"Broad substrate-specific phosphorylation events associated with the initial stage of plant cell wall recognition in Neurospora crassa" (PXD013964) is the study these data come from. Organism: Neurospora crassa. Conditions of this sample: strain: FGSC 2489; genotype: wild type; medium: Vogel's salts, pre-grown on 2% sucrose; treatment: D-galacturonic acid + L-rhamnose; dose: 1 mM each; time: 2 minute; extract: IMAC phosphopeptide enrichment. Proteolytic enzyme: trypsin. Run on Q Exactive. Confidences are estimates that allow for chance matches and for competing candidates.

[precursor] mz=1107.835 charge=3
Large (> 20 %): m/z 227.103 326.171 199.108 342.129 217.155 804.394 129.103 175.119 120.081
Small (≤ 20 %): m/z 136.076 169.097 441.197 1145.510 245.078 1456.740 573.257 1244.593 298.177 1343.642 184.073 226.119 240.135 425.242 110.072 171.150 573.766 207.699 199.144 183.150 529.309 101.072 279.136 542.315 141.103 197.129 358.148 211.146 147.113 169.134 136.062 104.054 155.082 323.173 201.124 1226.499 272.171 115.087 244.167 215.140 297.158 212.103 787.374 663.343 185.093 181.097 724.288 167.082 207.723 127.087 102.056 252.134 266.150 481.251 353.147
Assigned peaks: 217.16: y2 +VV, 542.32: y5 +PEV, 804.39: b7, 1145.51: b10 +PED, 573.26: b10(2+), 1244.59: b11 +V, 1343.64: b12 +V, 1456.74: b13 +L, 199.14: y2-H2O, 787.37: b7-NH3, 101.07: Q immonium, 102.06: E immonium, 104.05: M immonium, 120.08: F immonium
Rank 1: KFVDENAPEDVVLPGS(+79.97)EDQQADANMPEVVV
How sure: 60%